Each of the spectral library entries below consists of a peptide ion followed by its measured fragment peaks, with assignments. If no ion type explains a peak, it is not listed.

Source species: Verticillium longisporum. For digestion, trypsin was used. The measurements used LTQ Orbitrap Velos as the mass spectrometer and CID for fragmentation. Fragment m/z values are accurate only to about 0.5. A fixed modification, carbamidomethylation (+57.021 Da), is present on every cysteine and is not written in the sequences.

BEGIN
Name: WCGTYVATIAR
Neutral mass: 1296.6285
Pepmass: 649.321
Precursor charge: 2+
n,m/e,INTENSITY,annotation
1,246.1,873,y2
2,319.2,1011,a2
3,347.1,2129,b2
4,359.3,956,y3
5,404.2,391,b3
6,460.3,1946,y4
7,505.2,760,b4
8,531.4,3372,y5
9,630.5,3728,y6
10,640.6,4622,precursor-H2O^2+
11,749.4,630,b6-H2O
12,767.4,728,b6
13,793.5,3447,y7
14,820.4,404,b7-H2O
15,921.4,301,b8-H2O
16,933.6,526,y9-H2O
17,951.6,10000,y9
18,952.6,568,y9 isotope
19,1111.6,732,y10
END
Reliability: 0.99

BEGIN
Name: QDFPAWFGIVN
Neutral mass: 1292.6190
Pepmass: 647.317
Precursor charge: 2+
n,m/e,INTENSITY,annotation
1,232.3,492,y2
2,391.3,2111,b3
3,402.1,1063,y4
4,541.4,601,b5-H2O
5,549.4,6138,y5
6,559.4,1185,b5
7,727.2,1576,b6-H2O
8,735.2,1406,y6
9,745.3,10000,b6
10,892.4,2566,b7
11,903.2,1437,y8
12,1062.4,3066,b9
13,1161.6,1672,b10
END
Reliability: 0.99

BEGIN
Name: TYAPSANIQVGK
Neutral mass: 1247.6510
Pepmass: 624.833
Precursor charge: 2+
n,m/e,INTENSITY,annotation
1,204.1,157,y2
2,237.2,2778,a2
3,265.1,2686,b2
4,303.2,274,y3
5,336.1,1897,b3
6,431.1,450,y4
7,457.3,4692,y9^2+
8,492.8,7241,y10^2+
9,658.3,385,y6
10,818.3,262,b8
11,913.5,10000,y9
12,984.5,4453,y10
13,1028.6,228,b10-NH3
14,1045.5,824,b10
END
Reliability: 0.99